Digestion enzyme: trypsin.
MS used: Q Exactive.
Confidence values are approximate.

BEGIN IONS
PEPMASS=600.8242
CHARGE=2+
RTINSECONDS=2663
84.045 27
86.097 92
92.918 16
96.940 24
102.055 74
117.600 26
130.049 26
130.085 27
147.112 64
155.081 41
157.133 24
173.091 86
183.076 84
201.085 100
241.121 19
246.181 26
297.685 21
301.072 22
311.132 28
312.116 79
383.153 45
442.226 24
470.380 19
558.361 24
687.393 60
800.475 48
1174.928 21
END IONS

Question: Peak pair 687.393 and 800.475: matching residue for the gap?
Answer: The separation is 113.082, consistent with leucine or isoleucine (L/I) at residue mass 113.084.

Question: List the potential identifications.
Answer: EAEAIEQAIVK (0.99)

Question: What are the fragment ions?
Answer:
84.045,immonium E-H2O
86.097,immonium L/I
102.055,a1
130.085,y1-NH3
147.112,y1
173.091,a2
183.076,b2-H2O
201.085,b2
246.181,y2
312.116,b3-H2O
383.153,b4-H2O
442.226,int(AIEQ)
558.361,y5
687.393,y6
800.475,y7

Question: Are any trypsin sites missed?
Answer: No missed sites.

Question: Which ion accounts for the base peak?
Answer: The m/z 201.085 peak is b2, meaning the first 2 residues (EA), charge 1+.

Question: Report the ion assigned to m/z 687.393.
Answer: m/z 687.393 is assigned as y6, that is, the last 6 residues (EQAIVK), charge 1+.